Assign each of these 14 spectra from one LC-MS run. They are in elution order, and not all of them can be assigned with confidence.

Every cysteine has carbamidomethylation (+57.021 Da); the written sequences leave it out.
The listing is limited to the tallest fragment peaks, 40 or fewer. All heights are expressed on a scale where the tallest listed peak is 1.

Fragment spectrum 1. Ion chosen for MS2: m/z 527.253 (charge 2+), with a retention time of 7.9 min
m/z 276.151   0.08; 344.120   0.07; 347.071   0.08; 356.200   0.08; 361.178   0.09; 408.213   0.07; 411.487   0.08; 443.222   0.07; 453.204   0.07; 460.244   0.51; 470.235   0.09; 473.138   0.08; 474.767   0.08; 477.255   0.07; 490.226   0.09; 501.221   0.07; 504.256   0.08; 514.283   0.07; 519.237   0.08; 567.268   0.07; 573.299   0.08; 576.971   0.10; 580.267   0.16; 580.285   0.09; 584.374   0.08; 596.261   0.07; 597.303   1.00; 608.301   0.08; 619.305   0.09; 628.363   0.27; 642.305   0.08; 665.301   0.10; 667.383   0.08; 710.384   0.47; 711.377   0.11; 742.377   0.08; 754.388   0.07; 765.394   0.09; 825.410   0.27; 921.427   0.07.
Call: NNDIHVADR
Certainty: 0.99
Other contenders: -
Bonds covered: 6 of 8
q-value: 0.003
Order not shown by the fragments: A7-R9
Peak labels: y(3) at 361.178 | y(4) at 460.244 | y(5) at 597.303 | y(6) at 710.384 | y(7) at 825.410 | y(8)++ at 470.235 | y(4)-NH3 at 443.222

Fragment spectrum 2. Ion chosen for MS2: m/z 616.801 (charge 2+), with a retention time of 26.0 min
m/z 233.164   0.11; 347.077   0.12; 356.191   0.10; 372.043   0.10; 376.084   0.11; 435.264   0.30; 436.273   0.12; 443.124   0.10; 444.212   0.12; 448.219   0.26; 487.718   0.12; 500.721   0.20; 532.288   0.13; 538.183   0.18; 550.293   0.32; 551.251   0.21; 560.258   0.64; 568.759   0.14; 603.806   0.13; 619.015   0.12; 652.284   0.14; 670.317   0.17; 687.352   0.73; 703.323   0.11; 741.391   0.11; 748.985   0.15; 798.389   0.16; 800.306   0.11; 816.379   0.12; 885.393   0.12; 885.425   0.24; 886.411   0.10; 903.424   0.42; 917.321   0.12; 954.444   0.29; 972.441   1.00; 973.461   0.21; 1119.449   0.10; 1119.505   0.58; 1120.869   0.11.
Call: IFS[-18.0106]SEHDIFR
Certainty: 0.75
Other contenders: IFSS[-18.0106]EHDIFR (confidence 0.05); IFSSE[-18.0106]HDIFR (confidence 0.05)
The peaks do not settle the modification site.
Peak labels, taking the likeliest candidate: y(3) at 435.264 | y(4) at 550.293 | y(5) at 687.352 | y(7) at 903.424 | y(8) at 972.441 | y(9) at 1119.505 | y(9)++ at 560.258 | y(4)-H2O at 532.288 | y(5)-NH3 at 670.317 | y(6)-H2O at 798.389 | y(8)-H2O at 954.444 | y(9)-H2O++ at 551.251 | a(2) at 233.164

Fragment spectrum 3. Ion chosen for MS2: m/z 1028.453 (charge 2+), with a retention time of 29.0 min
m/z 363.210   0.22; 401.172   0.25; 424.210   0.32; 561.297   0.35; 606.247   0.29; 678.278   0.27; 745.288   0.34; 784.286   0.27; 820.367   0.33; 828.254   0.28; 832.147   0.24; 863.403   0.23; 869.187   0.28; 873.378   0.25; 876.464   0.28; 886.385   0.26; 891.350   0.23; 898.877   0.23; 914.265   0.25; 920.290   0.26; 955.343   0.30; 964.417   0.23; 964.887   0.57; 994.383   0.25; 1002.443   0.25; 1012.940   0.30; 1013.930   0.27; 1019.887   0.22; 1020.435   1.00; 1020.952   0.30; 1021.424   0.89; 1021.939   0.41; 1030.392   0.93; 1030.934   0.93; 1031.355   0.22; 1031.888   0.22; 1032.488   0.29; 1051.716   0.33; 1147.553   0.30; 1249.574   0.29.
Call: VWDYNEGEVTHVGVGHSGN
Certainty: 0.50
Other contenders: -
Peak labels: y(9) at 863.403 | y(13) at 1249.574 | b(5) at 678.278

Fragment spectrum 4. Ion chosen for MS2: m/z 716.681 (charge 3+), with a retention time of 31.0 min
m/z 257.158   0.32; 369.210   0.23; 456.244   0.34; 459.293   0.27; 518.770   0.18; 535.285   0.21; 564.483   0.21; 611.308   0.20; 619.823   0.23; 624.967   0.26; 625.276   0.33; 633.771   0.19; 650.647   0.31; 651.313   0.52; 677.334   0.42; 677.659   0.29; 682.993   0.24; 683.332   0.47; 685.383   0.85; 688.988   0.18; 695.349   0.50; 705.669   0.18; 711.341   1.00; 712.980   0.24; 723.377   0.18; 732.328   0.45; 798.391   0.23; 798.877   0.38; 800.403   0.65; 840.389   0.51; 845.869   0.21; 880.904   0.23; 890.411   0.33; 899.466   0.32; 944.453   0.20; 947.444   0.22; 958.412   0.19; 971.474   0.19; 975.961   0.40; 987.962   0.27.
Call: TPGLTHTM[+15.9949]EQHVDPEALQK
Certainty: 0.90
Other contenders: -
Bonds covered: 9 of 18
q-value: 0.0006
Order not shown by the fragments: G3-L4, T5-Q10, P14-E15, L17-K19
Peak labels: y(4) at 459.293 | y(6) at 685.383 | y(7) at 800.403 | y(8) at 899.466 | y(9)++ at 518.770 | y(15)++ at 890.411 | y(17)+++ at 650.647 | y(18)+++ at 682.993 | b(4) at 369.210 | b(11)++ at 625.276 | b(13)++ at 732.328 | b(16)++ at 880.904 | y(2)-H2O at 257.158 | precursor-CH4SO+++ at 695.349 | y(18)+++ 13C at 683.332

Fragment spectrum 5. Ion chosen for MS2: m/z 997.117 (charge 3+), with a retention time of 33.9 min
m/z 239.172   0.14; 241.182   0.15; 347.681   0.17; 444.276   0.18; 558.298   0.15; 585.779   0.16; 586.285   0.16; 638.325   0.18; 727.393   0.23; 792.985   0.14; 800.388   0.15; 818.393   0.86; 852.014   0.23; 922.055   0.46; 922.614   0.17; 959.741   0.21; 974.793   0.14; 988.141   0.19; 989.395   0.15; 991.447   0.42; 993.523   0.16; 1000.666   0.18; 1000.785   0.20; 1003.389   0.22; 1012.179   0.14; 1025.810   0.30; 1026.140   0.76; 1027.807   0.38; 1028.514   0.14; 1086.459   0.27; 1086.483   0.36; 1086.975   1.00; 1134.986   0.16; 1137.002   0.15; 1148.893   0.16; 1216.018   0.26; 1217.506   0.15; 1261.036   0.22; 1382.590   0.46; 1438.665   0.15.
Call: ILSGTSCVPLGQCGCTEPAGSYHPVGER
Certainty: 0.30
Other contenders: -
Peak labels: y(6)++ at 347.681 | y(20)++ at 1086.483 | y(22)++ at 1216.018 | y(27)++ at 1438.665 | b(8) at 818.393 | b(10) at 1028.514 | y(13)-NH3 at 1382.590 | b(8)-H2O at 800.388 | precursor-NH3+++ at 991.447

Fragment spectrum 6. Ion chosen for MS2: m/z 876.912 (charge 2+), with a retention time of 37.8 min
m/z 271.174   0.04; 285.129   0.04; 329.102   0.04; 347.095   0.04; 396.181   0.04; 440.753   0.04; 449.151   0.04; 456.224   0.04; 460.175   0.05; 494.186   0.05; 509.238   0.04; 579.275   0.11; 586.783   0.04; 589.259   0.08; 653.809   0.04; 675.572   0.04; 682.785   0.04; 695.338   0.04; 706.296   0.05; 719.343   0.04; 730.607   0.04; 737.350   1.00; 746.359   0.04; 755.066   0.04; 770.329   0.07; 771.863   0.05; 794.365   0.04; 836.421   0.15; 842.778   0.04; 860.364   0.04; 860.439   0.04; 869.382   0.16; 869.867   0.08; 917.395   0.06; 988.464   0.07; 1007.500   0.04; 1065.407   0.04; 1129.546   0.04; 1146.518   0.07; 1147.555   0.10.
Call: FDSSGIYFVPPSGDHK
Certainty: 0.80
Other contenders: -
Peak labels: y(4) at 456.224 | y(7) at 737.350 | y(8) at 836.421 | b(5) at 494.186 | b(7) at 770.329 | b(8) at 917.395 | y(7)-H2O at 719.343 | y(15)-H2O++ at 794.365 | b(6)-H2O at 589.259

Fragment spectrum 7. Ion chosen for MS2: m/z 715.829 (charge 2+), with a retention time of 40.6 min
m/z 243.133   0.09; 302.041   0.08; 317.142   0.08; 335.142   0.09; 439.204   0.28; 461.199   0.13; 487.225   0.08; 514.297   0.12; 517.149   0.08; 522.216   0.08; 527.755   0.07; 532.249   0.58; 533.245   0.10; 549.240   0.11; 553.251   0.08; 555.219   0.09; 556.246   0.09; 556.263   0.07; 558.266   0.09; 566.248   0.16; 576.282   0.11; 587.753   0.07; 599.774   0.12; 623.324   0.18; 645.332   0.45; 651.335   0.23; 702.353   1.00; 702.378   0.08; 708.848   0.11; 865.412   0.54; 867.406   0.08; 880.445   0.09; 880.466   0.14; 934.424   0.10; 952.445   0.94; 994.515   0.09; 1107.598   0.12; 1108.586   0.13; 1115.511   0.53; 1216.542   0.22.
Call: DVTYSYGLGS[-18.0106]CVK
Certainty: 0.85
Other contenders: -
Bonds covered: 7 of 12
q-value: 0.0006
Order not shown by the fragments: D1-V2, G9-K13
Peak labels: y(5) at 532.249 | y(6) at 645.332 | y(7) at 702.353 | y(8) at 865.412 | y(9) at 952.445 | y(10) at 1115.511 | y(11) at 1216.542 | b(5) at 566.248 | y(9)-H2O at 934.424 | y(11)-H2O++ at 599.774 | b(4)-H2O at 461.199

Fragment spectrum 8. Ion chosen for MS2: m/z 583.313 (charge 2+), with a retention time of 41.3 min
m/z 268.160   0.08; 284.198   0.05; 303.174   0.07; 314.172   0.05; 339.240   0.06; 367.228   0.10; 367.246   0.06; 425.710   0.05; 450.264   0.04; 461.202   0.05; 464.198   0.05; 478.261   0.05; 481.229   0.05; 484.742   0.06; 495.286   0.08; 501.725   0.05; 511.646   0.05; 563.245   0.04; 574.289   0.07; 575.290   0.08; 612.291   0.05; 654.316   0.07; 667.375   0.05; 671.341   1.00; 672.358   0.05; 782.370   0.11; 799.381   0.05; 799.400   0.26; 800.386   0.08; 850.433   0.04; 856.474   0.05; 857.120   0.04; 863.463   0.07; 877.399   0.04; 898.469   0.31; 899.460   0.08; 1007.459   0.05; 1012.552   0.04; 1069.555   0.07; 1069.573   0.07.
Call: PGLVQPGVDQR
Certainty: 0.99
Other contenders: -
Bonds covered: 5 of 10
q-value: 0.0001
Order not shown by the fragments: P1-L3, G7-D9, Q10-R11
Peak labels: y(2) at 303.174 | y(5) at 574.289 | y(6) at 671.341 | y(7) at 799.400 | y(8) at 898.469 | b(3) at 268.160 | b(4) at 367.228 | b(5) at 495.286 | b(9) at 863.463 | y(6)-NH3 at 654.316 | y(7)-NH3 at 782.370 | b(5)-NH3 at 478.261

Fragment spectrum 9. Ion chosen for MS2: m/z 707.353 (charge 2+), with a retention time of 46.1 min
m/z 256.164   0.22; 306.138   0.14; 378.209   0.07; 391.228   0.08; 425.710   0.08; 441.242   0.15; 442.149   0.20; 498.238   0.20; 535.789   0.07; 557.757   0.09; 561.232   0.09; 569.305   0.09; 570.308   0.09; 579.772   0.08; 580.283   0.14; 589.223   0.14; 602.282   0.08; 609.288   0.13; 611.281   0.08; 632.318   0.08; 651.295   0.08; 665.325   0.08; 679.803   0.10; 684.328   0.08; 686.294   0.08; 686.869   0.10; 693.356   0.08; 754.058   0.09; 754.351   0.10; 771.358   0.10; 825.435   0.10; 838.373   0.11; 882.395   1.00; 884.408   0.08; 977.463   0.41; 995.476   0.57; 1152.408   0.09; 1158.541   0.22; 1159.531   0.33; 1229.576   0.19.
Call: IAAYIQ[-17.0265]SDQFFK
Certainty: 0.75
Other contenders: -
Peak labels: y(3) at 441.242 | y(4) at 569.305 | y(5) at 684.328 | y(6) at 771.358 | y(7) at 882.395 | y(8) at 995.476 | y(8)++ at 498.238 | y(9) at 1158.541 | y(9)++ at 579.772 | y(10) at 1229.576 | b(3) at 256.164 | y(8)-H2O at 977.463

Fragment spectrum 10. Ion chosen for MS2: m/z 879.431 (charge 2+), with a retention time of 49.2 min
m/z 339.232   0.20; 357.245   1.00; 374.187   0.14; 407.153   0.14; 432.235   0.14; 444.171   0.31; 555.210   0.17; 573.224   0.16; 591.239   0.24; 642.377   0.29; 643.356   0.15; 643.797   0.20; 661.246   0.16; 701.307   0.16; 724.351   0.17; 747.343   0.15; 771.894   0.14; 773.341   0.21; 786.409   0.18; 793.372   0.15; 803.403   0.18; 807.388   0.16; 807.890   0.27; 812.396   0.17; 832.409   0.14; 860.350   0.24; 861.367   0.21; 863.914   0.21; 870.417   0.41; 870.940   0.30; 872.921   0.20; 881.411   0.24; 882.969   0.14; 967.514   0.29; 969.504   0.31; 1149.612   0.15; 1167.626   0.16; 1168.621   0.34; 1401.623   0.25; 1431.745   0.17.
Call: PGSSDFSLSHTLGDPIK
Certainty: 0.85
Other contenders: -
Bonds covered: 6 of 16
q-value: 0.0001
Order not shown by the fragments: P1-D5, S7-L8, S9-T11, L12-G13, P15-K17
Peak labels: y(3) at 357.245 | y(6) at 642.377 | y(9) at 967.514 | y(11) at 1167.626 | b(5) at 444.171 | b(6) at 591.239 | b(13)++ at 643.797 | b(14) at 1401.623 | b(14)++ at 701.307 | y(8)-NH3++ at 432.235 | y(11)-H2O at 1149.612 | b(6)-H2O at 573.224 | b(8)-H2O at 773.341 | precursor-H2O++ at 870.417

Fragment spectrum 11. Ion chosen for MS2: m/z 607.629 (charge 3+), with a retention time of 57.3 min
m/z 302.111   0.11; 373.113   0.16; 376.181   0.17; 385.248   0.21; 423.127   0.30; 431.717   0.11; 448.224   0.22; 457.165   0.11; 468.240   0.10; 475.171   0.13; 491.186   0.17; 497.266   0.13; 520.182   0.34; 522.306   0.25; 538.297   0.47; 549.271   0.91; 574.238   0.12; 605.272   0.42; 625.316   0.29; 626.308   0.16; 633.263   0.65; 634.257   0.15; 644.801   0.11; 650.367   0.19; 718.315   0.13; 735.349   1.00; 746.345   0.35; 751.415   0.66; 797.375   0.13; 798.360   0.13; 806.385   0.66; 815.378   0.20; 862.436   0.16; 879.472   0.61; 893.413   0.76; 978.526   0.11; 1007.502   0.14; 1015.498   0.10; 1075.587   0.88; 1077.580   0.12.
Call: QIVSSQN[+0.9840]GLSAWTSWR
Certainty: 0.85
Other contenders: -
Bonds covered: 6 of 15
Order not shown by the fragments: Q1-G8, S14-R16
Peak labels: y(3) at 448.224 | y(4) at 549.271 | y(5) at 735.349 | y(6) at 806.385 | y(7) at 893.413 | b(8) at 815.378 | b(10) at 1015.498 | y(5)-NH3 at 718.315 | y(11)-H2O++ at 644.801 | b(5)-H2O at 497.266 | b(6)-H2O at 625.316 | b(6)-NH3 at 626.308 | b(8)-H2O at 797.375 | b(8)-NH3 at 798.360

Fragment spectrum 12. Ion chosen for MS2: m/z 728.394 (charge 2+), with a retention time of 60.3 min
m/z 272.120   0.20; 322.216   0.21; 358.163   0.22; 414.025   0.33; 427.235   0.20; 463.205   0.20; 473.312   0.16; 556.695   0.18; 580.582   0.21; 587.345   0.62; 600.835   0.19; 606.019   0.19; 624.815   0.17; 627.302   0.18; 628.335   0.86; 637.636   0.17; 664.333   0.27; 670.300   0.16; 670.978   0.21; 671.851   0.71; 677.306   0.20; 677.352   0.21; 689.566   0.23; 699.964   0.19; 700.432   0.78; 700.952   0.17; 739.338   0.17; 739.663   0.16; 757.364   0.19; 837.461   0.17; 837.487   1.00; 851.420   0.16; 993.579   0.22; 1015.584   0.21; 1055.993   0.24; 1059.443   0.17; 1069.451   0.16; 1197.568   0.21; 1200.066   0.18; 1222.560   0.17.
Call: LSFDGVHLGIIER
Certainty: 0.99
Other contenders: -
Bonds covered: 6 of 12
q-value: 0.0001
Order not shown by the fragments: F3-D4, G5-V6, G9-R13
Peak labels: y(5) at 587.345 | y(6) at 700.432 | y(7) at 837.487 | y(9) at 993.579 | y(11)++ at 628.335 | y(12)++ at 671.851 | b(4) at 463.205 | b(8)-H2O at 851.420 | int(DGV) at 272.120

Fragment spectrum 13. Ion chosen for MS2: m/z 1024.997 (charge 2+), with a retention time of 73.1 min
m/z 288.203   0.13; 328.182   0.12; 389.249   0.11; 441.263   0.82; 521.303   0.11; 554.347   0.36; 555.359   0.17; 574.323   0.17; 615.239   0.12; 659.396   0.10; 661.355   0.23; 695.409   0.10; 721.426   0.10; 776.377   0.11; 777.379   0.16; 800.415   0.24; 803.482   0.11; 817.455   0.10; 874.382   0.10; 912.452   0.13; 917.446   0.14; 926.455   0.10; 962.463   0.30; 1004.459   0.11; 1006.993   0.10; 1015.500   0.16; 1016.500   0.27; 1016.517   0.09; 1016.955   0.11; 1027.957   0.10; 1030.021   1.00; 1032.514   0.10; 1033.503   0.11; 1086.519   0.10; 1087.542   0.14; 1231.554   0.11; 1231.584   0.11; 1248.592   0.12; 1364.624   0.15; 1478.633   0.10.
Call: DVLILMDQSAWDSNATLR isolated at M+1
Certainty: 0.99
Other contenders: -
Bonds covered: 12 of 17
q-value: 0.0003
Order not shown by the fragments: D1-V2, M6-D7, Q8-S9, N14-A15, L17-R18
Peak labels: y(2) at 288.203 | y(3) at 389.249 | y(5) at 574.323 | y(6) at 661.355 | y(7) at 776.377 | y(8) at 962.463 | y(9) at 1033.503 | y(11) at 1248.592 | y(16)++ at 917.446 | b(3) at 328.182 | b(4) at 441.263 | b(5) at 554.347 | b(7) at 800.415 | b(9) at 1015.500 | b(10) at 1086.519 | y(11)-NH3 at 1231.584 | y(7) 13C at 777.379 | b(9) 13C at 1016.500

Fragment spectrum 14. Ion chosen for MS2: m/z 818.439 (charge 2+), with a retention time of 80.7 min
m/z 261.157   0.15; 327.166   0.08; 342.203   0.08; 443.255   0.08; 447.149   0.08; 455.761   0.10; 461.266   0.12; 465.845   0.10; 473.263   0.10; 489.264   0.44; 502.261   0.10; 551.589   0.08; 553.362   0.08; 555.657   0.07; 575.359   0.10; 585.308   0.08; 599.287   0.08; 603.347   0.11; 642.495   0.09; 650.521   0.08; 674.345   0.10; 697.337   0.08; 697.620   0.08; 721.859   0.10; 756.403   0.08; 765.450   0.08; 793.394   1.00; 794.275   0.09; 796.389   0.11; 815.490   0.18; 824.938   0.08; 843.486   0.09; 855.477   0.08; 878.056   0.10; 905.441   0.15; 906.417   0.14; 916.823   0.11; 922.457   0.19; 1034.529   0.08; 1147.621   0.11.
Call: LLDFLLQPPHLQAM
Certainty: 0.60
Other contenders: -
Peak labels: y(5) at 599.287 | y(7) at 793.394 | y(9) at 1034.529 | y(10) at 1147.621 | b(3) at 342.203 | b(4) at 489.264 | b(7) at 843.486 | a(7) at 815.490

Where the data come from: The sample: organism: Macaca fascicularis; material: sperm. The peptides result from digestion with trypsin. Spectrometer: timsTOF Pro.